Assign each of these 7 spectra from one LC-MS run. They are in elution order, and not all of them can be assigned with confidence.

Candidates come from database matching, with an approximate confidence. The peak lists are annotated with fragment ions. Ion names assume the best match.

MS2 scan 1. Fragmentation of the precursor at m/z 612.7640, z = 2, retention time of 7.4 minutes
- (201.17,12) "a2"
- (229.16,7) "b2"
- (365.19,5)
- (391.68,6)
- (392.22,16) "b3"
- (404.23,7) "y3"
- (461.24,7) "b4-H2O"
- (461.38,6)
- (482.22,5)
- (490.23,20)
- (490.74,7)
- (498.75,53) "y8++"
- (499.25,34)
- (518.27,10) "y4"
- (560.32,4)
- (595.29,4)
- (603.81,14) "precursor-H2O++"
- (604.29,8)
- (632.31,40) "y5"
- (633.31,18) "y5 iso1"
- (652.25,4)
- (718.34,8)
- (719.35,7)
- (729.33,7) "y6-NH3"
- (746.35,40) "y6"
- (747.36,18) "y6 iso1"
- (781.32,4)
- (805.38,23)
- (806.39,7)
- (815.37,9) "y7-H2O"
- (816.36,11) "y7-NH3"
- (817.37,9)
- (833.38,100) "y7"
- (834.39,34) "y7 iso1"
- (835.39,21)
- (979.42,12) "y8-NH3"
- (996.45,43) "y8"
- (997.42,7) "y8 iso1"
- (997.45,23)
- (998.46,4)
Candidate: DIYSNNNNDR
Confidence: 99%
Alternatives: n/a

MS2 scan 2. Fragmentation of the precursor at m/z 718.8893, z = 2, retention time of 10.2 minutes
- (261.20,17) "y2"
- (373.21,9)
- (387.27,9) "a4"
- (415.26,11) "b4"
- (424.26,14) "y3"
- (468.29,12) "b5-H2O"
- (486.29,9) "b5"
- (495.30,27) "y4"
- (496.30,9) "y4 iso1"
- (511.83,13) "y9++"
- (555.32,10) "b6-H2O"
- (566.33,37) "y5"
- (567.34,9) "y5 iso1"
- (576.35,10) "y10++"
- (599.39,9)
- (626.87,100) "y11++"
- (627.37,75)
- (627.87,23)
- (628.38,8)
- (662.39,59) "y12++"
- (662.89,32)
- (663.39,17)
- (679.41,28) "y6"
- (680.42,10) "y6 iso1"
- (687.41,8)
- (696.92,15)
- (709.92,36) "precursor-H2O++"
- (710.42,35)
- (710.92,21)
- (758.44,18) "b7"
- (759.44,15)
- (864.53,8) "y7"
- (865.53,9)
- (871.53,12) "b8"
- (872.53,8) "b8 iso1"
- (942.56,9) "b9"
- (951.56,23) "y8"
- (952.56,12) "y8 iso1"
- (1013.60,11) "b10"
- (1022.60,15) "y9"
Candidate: IATEASK(cam)LAAYNK
Confidence: 90%
Alternatives: n/a

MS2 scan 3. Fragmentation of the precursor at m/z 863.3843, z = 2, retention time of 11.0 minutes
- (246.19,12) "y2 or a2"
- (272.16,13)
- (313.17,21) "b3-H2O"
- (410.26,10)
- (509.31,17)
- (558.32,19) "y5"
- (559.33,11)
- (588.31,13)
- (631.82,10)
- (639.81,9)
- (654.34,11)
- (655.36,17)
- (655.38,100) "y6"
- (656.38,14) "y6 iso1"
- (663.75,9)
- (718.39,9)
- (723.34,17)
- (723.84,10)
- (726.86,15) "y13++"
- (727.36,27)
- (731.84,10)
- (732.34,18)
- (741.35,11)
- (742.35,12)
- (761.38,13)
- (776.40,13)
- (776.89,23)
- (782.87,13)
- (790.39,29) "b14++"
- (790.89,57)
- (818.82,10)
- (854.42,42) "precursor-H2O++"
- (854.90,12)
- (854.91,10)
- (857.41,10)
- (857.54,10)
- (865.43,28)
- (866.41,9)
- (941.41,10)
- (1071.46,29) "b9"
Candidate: WSGENTQHMPPSQVQ
Confidence: 60%
Alternatives: n/a

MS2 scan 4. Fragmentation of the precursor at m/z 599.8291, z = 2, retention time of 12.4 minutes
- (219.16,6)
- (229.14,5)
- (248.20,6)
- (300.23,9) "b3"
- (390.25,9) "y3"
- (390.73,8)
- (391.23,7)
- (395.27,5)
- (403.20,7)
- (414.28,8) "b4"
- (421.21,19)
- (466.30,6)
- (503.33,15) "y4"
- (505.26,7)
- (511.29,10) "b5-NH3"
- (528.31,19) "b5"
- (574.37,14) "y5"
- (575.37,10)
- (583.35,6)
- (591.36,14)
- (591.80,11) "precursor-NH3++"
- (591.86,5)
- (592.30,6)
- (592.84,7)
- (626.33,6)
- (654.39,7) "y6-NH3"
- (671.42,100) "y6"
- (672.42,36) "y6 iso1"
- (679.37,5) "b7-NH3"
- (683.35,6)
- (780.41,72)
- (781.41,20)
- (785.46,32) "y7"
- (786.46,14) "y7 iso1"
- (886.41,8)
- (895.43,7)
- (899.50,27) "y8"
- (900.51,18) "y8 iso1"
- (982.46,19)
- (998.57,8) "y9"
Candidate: SLVNNPALQSR
Confidence: 99%
Alternatives: n/a

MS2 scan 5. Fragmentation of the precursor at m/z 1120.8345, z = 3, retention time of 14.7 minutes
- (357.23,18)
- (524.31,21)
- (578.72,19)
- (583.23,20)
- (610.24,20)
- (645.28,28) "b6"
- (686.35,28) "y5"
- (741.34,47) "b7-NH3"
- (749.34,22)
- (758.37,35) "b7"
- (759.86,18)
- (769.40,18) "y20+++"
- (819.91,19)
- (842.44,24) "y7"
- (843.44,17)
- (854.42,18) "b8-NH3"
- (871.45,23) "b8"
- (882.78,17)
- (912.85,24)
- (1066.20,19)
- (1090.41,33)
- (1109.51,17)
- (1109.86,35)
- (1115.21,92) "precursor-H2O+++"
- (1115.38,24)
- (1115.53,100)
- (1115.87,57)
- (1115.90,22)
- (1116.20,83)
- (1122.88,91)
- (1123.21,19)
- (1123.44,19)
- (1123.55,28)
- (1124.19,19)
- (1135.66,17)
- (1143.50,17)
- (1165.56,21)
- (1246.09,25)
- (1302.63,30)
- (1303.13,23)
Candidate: QDENSALLANNENNKPSYTGNEN(deam)GVYDNFK
Confidence: 30%
Alternatives: n/a

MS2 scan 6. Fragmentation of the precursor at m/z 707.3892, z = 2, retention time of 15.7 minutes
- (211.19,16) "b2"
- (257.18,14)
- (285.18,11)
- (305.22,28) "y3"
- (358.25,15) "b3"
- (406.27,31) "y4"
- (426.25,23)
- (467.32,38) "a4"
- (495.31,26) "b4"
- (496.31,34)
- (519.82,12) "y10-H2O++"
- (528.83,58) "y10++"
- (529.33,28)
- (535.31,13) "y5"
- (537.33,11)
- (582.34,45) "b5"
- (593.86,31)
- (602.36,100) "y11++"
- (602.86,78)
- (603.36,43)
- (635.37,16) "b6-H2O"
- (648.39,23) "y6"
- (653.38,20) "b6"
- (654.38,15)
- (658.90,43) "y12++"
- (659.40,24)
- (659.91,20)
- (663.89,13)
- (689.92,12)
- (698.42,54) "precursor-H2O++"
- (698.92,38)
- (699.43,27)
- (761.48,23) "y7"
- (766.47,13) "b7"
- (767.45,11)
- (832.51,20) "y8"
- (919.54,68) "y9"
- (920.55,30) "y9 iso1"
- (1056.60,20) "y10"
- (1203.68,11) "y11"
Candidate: PLFHSAILETSAK
Confidence: 99%
Alternatives: n/a

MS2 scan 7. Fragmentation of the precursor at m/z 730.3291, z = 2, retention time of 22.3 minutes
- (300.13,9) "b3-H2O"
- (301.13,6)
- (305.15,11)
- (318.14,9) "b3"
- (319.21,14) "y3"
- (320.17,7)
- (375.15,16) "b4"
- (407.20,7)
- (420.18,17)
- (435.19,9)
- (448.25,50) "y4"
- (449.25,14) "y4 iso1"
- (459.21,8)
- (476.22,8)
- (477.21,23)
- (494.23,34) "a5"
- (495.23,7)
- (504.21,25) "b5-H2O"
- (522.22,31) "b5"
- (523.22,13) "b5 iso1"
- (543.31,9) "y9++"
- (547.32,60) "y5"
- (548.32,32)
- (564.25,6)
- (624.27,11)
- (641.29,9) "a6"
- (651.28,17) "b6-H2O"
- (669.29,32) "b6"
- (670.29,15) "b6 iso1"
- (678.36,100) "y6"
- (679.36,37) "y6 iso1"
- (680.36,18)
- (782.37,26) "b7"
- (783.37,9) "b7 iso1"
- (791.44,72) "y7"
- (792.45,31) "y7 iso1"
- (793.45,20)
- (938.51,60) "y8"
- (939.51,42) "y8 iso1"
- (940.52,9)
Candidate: DSN(deam)GFFLMVEGSR
Confidence: 95%
Alternatives: n/a

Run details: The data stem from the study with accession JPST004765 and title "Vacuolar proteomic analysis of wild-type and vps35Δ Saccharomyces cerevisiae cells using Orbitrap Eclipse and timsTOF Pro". Sample: Saccharomyces cerevisiae. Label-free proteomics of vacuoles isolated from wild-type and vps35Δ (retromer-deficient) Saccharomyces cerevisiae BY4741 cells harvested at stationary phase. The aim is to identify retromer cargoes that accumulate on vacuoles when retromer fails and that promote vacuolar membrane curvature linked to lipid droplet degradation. Sample details: strain: BY4741; material: isolated vacuoles; genotype: vps35 deletion; time: stationary phase. Peptides were generated by digestion with trypsin. The fragment scans are low resolution (about ±0.5 m/z).